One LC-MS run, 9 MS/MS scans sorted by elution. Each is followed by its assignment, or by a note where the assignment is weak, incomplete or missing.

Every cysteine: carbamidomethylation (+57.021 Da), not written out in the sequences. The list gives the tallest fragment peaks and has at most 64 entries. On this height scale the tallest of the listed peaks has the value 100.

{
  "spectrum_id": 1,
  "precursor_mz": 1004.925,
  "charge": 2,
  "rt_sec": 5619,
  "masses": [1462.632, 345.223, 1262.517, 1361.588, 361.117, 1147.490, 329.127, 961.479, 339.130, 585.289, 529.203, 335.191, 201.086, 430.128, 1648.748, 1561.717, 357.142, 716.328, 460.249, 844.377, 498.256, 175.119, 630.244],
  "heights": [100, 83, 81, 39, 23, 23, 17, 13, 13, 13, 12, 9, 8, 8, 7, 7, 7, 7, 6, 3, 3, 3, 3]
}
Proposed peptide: AECSVTVDSTDQMSYTSK
Probability correct: 0.99
Interpreted peaks: 201.09 = b2 | 335.19 = y3 | 361.12 = b3 | 498.26 = y4 | 529.20 = b5-H2O | 585.29 = y5 | 716.33 = y6 | 844.38 = y7 | 1147.49 = y10 | 1262.52 = y11 | 1361.59 = y12 | 1462.63 = y13 | 1561.72 = y14 | 1648.75 = y15

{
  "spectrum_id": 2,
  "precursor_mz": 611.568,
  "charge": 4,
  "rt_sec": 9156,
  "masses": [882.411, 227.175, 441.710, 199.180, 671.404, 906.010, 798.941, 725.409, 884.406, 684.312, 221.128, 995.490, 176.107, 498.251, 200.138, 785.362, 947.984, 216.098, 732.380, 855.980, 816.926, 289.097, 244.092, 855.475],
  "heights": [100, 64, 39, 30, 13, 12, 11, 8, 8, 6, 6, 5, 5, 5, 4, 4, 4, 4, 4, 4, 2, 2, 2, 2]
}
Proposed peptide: NECQVTLFPRPADIEPLKADK at M+2
Probability correct: 0.90
Interpreted peaks: 216.10 = a2 | 244.09 = b2 | 671.40 = y6 | 725.41 = y13^2 | 798.94 = y14^2 | 855.48 = y15^2 | 855.98 = y15^2 13C | 906.01 = y16^2

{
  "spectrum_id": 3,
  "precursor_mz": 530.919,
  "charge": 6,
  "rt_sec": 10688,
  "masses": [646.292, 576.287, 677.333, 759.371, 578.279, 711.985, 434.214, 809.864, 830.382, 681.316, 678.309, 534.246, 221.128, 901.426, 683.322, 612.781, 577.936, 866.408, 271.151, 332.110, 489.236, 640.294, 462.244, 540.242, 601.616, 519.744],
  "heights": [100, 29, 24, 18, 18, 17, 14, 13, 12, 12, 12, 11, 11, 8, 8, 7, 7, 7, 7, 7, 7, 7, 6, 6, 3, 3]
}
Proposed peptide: NRYPDLSSLTDDALEQHWHAFGHQEGR at M+1
Probability correct: 0.99
Interpreted peaks: 271.15 = b2 | 332.11 = int(TDD) | 434.21 = b3 | 489.24 = y4 | 519.74 = y9^2 | 540.24 = y13^3 | 577.94 = y14^3 | 601.62 = y15^3 | 612.78 = y10^2 | 646.29 = b5 | 678.31 = y17^3 | 681.32 = y11^2 | 683.32 = y6 | 711.99 = y18^3 | 759.37 = b6 | 809.86 = y13^2 | 830.38 = y7 | 866.41 = y14^2 | 901.43 = y8

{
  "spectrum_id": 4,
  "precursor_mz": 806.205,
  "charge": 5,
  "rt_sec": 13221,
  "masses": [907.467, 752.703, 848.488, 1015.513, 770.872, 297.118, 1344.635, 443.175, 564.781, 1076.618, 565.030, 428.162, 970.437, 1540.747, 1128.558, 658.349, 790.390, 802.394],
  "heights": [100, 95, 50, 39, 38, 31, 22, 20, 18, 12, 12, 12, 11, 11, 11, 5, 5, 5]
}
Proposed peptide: AYTLFATHYFELTVLPESEPLVANVHLNATEHNER at M+1
Probability correct: 0.60
Also possible: something unlisted [0.40]
Interpreted peaks: 443.18 = int(PESE) | 752.70 = y20^3 | 770.87 = b13-H2O^2 | 790.39 = y21^3 | 802.39 = y14^2 | 907.47 = y16^2 | 970.44 = y8 | 1015.51 = y18^2 | 1128.56 = y20^2 | 1344.64 = b11 | 1540.75 = b13-H2O

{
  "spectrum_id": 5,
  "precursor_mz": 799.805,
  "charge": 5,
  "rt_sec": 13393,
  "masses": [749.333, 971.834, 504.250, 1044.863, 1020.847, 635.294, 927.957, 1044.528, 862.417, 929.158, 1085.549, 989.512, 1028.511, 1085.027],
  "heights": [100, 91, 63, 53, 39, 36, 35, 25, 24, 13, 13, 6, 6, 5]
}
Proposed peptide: GFTLDRELGSFVLTHENIRVPETTAEFAINMSNQR at M+2
Probability correct: 0.55
Also possible: something unlisted [0.45]
Interpreted peaks: 504.25 = y4 | 635.29 = y5 | 749.33 = y6 | 862.42 = y7 | 971.83 = b26^3 | 989.51 = b9 | 1020.85 = b27^3 | 1044.53 = b28^3 | 1044.86 = b28^3 13C

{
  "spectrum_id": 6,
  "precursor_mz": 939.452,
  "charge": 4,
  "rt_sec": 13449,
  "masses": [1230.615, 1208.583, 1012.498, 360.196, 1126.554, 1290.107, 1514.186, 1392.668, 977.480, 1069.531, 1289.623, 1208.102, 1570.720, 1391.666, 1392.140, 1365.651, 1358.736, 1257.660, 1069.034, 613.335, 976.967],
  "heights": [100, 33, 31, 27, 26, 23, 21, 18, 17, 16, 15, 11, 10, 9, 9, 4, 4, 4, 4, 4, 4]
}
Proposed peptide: M(+15.99)VIGPVIDEGFYYDIAYERPFTPEDMAAIEKR at M+3
Probability correct: 0.90
Interpreted peaks: 360.20 = b3 | 613.34 = b6 | 976.97 = y16^2 | 1012.50 = y17^2 | 1069.03 = y18^2 | 1069.53 = y18^2 13C | 1126.55 = y19^2 | 1208.10 = y20^2 | 1289.62 = y21^2 | 1391.67 = y23^2

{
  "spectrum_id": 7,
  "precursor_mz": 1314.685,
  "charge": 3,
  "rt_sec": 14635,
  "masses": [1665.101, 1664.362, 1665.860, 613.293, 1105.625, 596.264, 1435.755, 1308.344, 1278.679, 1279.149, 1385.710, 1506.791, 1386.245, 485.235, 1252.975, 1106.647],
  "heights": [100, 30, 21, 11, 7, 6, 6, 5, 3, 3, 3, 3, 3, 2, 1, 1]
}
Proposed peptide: LADANQPFDVVTLHEQLDKEGLSSQVGGLAYLAELAK at M+2
Probability correct: 0.60
Also possible: something unlisted [0.40]
Interpreted peaks: 485.24 = b5 | 596.26 = b6-NH3 | 613.29 = b6 | 1105.63 = y11 | 1278.68 = y24^2 | 1308.34 = prec-NH3^3 | 1385.71 = y26^2 | 1506.79 = y15 | 1664.36 = y31^2

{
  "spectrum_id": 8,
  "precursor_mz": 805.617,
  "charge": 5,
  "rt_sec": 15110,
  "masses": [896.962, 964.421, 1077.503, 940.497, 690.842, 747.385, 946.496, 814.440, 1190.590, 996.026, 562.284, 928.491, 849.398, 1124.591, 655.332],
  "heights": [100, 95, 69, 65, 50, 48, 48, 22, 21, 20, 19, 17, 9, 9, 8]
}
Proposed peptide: LSMAGLEVDSVTPAAGQFSGIVVGEILATEQHPDADKLR at M+2
Probability correct: 0.60
Also possible: something unlisted [0.40]
Interpreted peaks: 655.33 = y11^2 | 690.84 = y12^2 | 747.39 = y13^2 | 814.44 = y7 | 896.96 = y16^2 | 940.50 = y27^3 | 946.50 = y17^2 | 996.03 = y18^2 | 1124.59 = y21^2 | 1190.59 = y10-H2O

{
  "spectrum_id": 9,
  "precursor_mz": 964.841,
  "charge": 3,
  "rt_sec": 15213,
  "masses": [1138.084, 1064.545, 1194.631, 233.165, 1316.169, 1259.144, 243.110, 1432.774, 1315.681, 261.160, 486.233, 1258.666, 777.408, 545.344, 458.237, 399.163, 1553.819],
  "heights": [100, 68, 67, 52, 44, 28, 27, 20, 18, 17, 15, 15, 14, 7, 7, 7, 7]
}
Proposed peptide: LFNGALFSLPLGDRGIELDDSDLWVK at M+2
Probability correct: 0.25
Also possible: LFNGALFSLPLGDRGIELDDSDIWVK at M+2 [0.25]; something unlisted [0.50]
Interpreted peaks for the leading candidate: 233.17 = a2 | 243.11 = int(NGA) | 261.16 = b2 | 486.23 = b5-NH3 | 545.34 = y4 | 1064.55 = y19^2 | 1138.08 = y20^2 | 1194.63 = y21^2 | 1258.67 = y23^2 | 1315.68 = y24^2

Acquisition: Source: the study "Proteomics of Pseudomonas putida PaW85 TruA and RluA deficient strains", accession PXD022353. Sample species: Pseudomonas putida KT2440. Sample conditions: strain: PaW85 (KT2440 isogenic); material: whole cells; genotype: truA deletion; medium: M9 glucose + casamino acids; time: mid-log phase. Peptides were produced with trypsin as the protease. Mass spectrometer used: LTQ Orbitrap XL.